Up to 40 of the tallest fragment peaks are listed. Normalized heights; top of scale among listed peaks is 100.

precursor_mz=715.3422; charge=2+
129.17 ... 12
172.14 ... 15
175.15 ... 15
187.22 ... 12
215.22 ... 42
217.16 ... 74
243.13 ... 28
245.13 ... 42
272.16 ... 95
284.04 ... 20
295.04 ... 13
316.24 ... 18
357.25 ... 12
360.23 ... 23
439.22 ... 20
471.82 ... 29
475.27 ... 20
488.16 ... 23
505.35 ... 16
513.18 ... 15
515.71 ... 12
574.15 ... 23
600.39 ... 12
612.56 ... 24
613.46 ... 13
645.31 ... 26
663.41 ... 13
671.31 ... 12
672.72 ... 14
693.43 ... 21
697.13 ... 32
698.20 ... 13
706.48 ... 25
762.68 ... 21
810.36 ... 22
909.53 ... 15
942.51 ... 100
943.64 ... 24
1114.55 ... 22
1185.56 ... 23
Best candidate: MLAGDPAEAVDQGR 99%
Modified residues: none
Elemental formula: C58H96N18O22S
Calculated mass: 1428.6667 Da
Backbone bonds with an ion: 7 of 13
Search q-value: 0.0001
Precursor neutral mass: 1428.670 Da
Order not shown by the fragments: M1-L2, G4-D5, P6-E8, A9-V10, Q12-G13
Labelled peaks: 942.51 y9 | 217.16 a2 | 245.13 b2 | 215.22 y2-NH3 | 471.82 y9++ | 645.31 y6 | 706.48 precursor-H2O++ | 943.64 y9 M+1 | 360.23 y3 | 1185.56 y12 | 488.16 b5 | 1114.55 y11 | 475.27 y4 | 316.24 b3 | 175.15 y1

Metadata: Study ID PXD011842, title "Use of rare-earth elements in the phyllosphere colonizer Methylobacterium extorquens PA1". Species: Methylorubrum extorquens PA1. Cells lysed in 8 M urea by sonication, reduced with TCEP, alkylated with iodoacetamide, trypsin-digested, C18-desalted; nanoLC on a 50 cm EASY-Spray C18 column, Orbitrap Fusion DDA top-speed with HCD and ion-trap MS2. Recorded for this sample: strain: PA1; material: bacterial cells; setting: in planta (Arabidopsis thaliana phyllosphere). Protease: trypsin. The instrument in this experiment was Orbitrap Fusion; ions were fragmented by HCD. Low-resolution MS/MS; allow 0.5 m/z on fragment masses.